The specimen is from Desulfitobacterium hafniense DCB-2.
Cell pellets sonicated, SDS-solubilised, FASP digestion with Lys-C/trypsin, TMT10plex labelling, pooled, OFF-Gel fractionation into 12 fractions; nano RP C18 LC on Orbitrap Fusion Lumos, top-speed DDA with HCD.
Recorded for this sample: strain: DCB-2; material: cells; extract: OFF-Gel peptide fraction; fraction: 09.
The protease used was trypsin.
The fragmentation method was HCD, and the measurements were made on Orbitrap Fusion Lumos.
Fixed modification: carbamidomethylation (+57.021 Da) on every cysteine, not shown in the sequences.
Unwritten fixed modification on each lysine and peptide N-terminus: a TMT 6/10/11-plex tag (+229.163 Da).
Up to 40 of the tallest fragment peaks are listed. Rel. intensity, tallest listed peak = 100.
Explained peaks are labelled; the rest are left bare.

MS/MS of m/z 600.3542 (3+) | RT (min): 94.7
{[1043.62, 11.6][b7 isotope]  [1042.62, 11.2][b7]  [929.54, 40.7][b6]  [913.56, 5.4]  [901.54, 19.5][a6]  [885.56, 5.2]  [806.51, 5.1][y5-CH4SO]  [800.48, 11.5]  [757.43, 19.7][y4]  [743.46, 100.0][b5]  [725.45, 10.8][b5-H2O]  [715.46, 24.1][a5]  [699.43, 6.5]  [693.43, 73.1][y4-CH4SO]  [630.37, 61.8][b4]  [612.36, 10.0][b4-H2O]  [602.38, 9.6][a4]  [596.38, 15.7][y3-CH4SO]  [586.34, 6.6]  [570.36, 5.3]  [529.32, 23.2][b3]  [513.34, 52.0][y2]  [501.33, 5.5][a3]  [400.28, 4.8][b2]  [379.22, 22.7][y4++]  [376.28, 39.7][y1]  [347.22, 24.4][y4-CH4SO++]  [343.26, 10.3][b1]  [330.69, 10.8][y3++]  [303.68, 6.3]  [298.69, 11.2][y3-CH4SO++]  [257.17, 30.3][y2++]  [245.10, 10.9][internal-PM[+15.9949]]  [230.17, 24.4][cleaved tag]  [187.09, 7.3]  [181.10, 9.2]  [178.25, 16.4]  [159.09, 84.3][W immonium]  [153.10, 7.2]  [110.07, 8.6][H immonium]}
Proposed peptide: LGETLWLPM[+15.9949]HK, probability 0.99
PTMs: oxidation on M9; Formula: C78[13C]8H137N17[15N]2O20S; Intensity explained: 90%; Species: Desulfitobacterium hafniense; Measured neutral mass: 1798.041 Da; Order taken from the database: none